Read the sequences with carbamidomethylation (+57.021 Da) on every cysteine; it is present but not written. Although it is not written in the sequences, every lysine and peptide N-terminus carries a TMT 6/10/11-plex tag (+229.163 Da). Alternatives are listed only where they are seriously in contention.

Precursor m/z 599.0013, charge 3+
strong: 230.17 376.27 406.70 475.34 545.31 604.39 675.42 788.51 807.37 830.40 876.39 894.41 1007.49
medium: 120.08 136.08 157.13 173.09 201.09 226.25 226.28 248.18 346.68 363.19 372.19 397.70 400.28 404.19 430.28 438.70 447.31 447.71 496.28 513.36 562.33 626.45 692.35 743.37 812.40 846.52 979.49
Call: SLDM[Oxidation]DSIIAEVK, probability 99%
Chemical formula: C72[13C]8H137N15[15N]2O26S; Calculated mass: 1793.9850 Da; Bonds covered: 10 of 11; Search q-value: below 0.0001; Protein: Keratin, type II cytoskeletal 8 (KRT8, P05787); Protein's organism: Homo sapiens; Residues the ladder does not order: S1-L2
Labelled peaks: 376.27: y1; 675.42: y4; 475.34: y2; 604.39: y3; 894.41: b6; 545.31: b3; 230.17: whole tag; 788.51: y5; 876.39: b6-H2O; 807.37: b5; 1007.49: b7; 830.40: b6-CH4SO; 743.37: b5-CH4SO; 692.35: b4; 430.28: b2; 979.49: a7; 201.09: internal AE; 173.09: internal AE-CO

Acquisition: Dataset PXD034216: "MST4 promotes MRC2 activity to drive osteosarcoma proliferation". The sample material stems from Homo sapiens. Sample conditions: strain: SaOS-2; material: osteosarcoma cells; tmt mix: MST4 overexpression and empty vector control, three replicates each. Digestion protease: trypsin. MS/MS on Orbitrap Fusion, fragmentation by HCD.